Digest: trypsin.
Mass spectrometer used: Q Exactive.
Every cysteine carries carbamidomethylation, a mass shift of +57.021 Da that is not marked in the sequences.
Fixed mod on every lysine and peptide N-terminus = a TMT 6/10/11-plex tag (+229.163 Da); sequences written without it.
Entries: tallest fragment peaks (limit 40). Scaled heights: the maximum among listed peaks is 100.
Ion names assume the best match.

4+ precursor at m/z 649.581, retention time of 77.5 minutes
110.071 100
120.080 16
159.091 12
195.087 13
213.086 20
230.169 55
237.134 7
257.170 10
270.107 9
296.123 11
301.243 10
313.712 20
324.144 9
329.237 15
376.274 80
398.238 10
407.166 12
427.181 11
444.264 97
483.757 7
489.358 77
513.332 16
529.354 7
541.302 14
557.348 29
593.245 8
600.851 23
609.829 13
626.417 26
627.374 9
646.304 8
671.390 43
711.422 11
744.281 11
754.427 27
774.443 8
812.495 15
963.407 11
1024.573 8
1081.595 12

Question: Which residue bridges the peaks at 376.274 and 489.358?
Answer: The two peaks differ by 113.084; this matches leucine or isoleucine (L/I), residue mass 113.084.

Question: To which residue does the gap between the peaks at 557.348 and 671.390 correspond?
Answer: The gap comes to 114.042. The residue that fits is asparagine (N), residue mass 114.043.

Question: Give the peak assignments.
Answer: immonium H = 110.071 | immonium W = 159.091 | int(HG) = 195.087 | int(PD) = 213.086 | whole tag = 230.169 | int(VH) = 237.134 | int(GPD) = 270.107 | a1 = 301.243 | y3++ = 313.712 | int(WH) = 324.144 | b1 = 329.237 | y1 = 376.274 | y4-NH3++ = 398.238 | int(HGPD) = 407.166 | int(PDVD) = 427.181 | b2 = 444.264 | y2 = 489.358 | a3 = 529.354 | y7++ = 541.302 | b3 = 557.348 | y8++ = 609.829 | y3 = 626.417 | b4 = 671.390 | b5-H3PO4 = 754.427 | y4 = 812.495 | y6 = 1024.573 | y7 = 1081.595

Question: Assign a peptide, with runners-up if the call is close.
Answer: {"VDINT(ph)PDVDVHGPDWHLK": "near certain"}

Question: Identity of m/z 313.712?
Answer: The peak at m/z 313.712 comes from y3++, that is, the last 3 residues (HLK), charge 2+.

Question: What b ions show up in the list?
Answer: b1, b2, b3 and b4.

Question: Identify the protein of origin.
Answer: Neuroblast differentiation-associated protein AHNAK (AHNAK, Q09666), residues 4762 to 4779.